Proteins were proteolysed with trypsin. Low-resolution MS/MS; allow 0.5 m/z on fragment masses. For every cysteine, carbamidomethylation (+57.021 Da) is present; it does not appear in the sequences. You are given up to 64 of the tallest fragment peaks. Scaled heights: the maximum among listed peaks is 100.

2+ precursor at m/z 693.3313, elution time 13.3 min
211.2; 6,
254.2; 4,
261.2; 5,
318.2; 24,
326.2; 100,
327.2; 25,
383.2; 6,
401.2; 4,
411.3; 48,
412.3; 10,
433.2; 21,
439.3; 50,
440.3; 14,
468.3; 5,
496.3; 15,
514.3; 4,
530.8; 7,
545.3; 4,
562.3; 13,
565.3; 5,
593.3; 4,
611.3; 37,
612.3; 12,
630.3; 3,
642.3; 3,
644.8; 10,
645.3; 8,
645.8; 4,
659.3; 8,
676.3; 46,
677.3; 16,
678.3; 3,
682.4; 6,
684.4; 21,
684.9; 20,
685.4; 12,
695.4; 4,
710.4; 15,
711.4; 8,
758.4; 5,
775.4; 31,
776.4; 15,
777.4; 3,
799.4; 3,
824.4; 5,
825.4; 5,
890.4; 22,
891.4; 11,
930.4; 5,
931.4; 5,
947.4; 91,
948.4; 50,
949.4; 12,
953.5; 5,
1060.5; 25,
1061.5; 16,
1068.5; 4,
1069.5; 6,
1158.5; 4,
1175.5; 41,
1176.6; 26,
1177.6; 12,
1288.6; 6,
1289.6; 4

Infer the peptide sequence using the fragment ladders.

The precursor, m/z 693.3313 with charge state 2+, has neutral mass 1384.648 Da.

Beginning at water plus a proton (19.018), read the y ions from the C-terminus:
y2 261.2: +242.2 = a gap (could be E + L/I, or K/Q + N, in either order)
y3 318.2: +57.0 = G
y4 433.2: +115.0 = D
y5 562.3: +129.1 = E
y6 676.3: +114.0 = N
y7 775.4: +99.1 = V
y8 890.4: +115.0 = D
y9 947.4: +57.0 = G
y10 1060.5: +113.1 = L/I
y11 1175.5: +115.0 = D
y12 1288.6: +113.1 = L/I
Spacing between the final y ion and MH+: 97.1 = P

For the b series, read from the N-terminus and start from a proton (1.007):
b2 211.2: +210.2 = a gap (could be L/I + P, in either order)
b3 326.2: +115.0 = D
b4 439.3: +113.1 = L/I
b5 496.3: +57.0 = G
b6 611.3: +115.0 = D
b7 710.4: +99.1 = V
b8 824.4: +114.0 = N
b9 953.5: +129.1 = E
b10 1068.5: +115.0 = D
Subtract the last b ion from the whole peptide (MH+, less water): 299.1 = a gap (could be L/I + W, in either order)

What the steps support is PLDLGDVNEDG(242.2 Da); they leave the rest open. Leu and Ile weigh the same, so both are written L.

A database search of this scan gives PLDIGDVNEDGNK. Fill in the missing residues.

NK weighs 242.138, for the gap of 242.2.
Whole peptide: calculated 1384.647 Da, measured 1384.648.

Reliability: 99%
What each peak is: 261.2 = y2 | 318.2 = y3 | 433.2 = y4 | 562.3 = y5 | 676.3 = y6 | 775.4 = y7 | 890.4 = y8 | 947.4 = y9 | 1060.5 = y10 | 530.8 = y10^2 | 1175.5 = y11 | 1288.6 = y12 | 644.8 = y12^2 | 211.2 = b2 | 326.2 = b3 | 439.3 = b4 | 496.3 = b5 | 611.3 = b6 | 710.4 = b7 | 824.4 = b8 | 953.5 = b9 | 1068.5 = b10 | 545.3 = y5-NH3 | 659.3 = y6-NH3 | 758.4 = y7-NH3 | 930.4 = y9-NH3 | 1158.5 = y11-NH3 | 593.3 = b6-H2O | 411.3 = a4 | 468.3 = a5 | 682.4 = a7 | 684.4 = precursor-H2O^2 | 440.3 = b4+i | 612.3 = b6+i | 677.3 = y6+i | 711.4 = b7+i | 776.4 = y7+i | 891.4 = y8+i | 948.4 = y9+i | 1061.5 = y10+i | 1176.6 = y11+i | 1289.6 = y12+i